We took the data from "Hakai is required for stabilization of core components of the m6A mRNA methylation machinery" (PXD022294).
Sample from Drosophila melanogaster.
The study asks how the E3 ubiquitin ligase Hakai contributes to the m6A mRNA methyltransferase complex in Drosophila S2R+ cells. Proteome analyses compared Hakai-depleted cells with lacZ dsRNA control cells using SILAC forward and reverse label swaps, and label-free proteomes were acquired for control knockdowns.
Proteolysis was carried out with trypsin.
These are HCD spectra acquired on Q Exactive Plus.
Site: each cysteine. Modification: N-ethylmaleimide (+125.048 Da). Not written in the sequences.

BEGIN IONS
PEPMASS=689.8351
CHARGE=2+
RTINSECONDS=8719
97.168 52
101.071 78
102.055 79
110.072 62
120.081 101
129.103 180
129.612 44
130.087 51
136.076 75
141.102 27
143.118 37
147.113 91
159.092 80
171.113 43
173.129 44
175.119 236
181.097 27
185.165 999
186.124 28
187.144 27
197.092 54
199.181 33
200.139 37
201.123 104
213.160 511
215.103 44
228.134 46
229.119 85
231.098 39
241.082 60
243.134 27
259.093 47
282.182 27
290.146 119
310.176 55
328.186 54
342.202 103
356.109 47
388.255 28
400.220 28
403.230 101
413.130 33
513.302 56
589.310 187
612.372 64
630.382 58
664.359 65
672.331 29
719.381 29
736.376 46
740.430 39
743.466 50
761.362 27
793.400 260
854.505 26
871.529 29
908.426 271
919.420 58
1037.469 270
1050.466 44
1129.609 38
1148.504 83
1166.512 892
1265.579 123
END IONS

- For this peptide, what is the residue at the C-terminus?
  Arginine [R].

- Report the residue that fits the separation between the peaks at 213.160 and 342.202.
  The match is glutamate (E): gap 129.042, residue mass 129.043.

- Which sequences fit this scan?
  IVEEDGFWIDR, 99%

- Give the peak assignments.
  a2 at 185.165 | y9 at 1166.512 | b2 at 213.160 | y7 at 908.426 | y8 at 1037.469 | y6 at 793.400 | y1 at 175.119 | y4 at 589.310 | y10 at 1265.579 | y2 at 290.146 | int. VE-CO at 201.123 | b3 at 342.202 | y3 at 403.230 | Imm-F at 120.081 | int. VE at 229.119 | y9-H2O at 1148.504 | Imm-W at 159.092 | Imm-E at 102.055 | int. EE-H2O at 241.082 | int. EE at 259.093 | y5 at 736.376 | int. EE-CO at 231.098

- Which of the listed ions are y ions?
  y1, y2, y3, y4, y5, y6, y7, y8, y9 and y10.

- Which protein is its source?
  Acinus, isoform A (Acn, Q9VJ12), residues 471 to 481.